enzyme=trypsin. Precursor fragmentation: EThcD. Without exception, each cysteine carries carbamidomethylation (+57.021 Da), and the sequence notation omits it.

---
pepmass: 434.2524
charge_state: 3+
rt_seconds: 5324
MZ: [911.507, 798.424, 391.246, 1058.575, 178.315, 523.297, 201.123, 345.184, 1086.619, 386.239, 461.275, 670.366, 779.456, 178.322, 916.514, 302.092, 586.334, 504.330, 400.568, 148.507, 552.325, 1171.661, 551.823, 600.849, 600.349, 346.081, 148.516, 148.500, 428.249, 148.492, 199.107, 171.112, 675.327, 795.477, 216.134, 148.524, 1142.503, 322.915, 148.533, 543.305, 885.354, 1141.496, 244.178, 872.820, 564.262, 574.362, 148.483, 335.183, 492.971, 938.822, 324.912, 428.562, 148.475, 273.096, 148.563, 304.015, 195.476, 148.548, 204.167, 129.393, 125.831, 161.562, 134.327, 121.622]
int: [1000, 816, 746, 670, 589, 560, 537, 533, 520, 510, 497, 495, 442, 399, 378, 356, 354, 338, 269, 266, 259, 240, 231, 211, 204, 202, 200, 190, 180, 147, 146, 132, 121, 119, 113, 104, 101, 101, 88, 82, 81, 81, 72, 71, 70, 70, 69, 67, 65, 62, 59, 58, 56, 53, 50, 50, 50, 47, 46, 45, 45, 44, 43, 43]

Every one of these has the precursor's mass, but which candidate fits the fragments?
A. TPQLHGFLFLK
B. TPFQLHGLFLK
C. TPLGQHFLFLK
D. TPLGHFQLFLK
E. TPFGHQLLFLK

Option D: TPLGHFQLFLK. Per candidate, the matched b, y, c and z ions number 13 for A, 13 for B, 15 for C, 19 for D and 13 for E.

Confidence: high
Ion assignments:
m/z 171.11: a2
m/z 199.11: b2
m/z 216.13: c2
m/z 244.18: z2
m/z 386.24: c4
m/z 391.25: z3
m/z 400.57: y10^3+
m/z 428.25: precursor-H2O^3+
m/z 504.33: z4
m/z 523.30: c5
m/z 543.31: y9-NH3^2+
m/z 551.82: y9^2+
m/z 552.33: y9^2+ iso1
m/z 586.33: c10^2+
m/z 600.35: y10^2+
m/z 600.85: y10^2+ iso1
m/z 670.37: c6
m/z 779.46: z6
m/z 795.48: y6
m/z 798.42: c7
m/z 911.51: c8
m/z 916.51: z7
m/z 1058.58: c9
m/z 1086.62: z9
m/z 1171.66: c10